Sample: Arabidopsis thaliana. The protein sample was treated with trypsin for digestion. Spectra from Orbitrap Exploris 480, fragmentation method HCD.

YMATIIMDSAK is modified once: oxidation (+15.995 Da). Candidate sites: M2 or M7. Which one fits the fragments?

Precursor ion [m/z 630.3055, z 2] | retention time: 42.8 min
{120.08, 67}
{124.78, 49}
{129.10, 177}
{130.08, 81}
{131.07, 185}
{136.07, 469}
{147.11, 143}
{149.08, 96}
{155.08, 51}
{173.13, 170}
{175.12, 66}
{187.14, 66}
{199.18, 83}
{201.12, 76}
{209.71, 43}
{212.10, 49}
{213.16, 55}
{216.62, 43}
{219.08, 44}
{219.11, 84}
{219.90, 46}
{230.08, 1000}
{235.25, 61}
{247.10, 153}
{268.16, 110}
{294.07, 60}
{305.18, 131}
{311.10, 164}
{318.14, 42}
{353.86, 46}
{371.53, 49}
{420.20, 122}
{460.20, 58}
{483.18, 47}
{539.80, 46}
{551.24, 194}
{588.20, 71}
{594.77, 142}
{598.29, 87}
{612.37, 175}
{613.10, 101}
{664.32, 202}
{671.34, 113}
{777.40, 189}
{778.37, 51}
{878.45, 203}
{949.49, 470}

Putting the modification on M2 matches y(6) at 664.32, y(8) at 878.45 and y(9) at 949.49; putting it on M7 does not. The modification is located at M2, i.e. YM(+15.99)ATIIMDSAK.

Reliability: 0.99
Peak annotations: y(9) = 949.49, imm Y = 136.07, y(8) = 878.45, y(6) = 664.32, y(5) = 551.24, y(7) = 777.40, y(1)-H2O = 129.10, b(2) = 311.10, b(2)-CH4SO = 247.10, y(1) = 147.11, y(3) = 305.18, y(4) = 420.20, precursor-CH4SO²⁺ = 598.29, y(1)-NH3 = 130.08, y(2)-NH3 = 201.12, b(4) = 483.18, b(3)-CH4SO = 318.14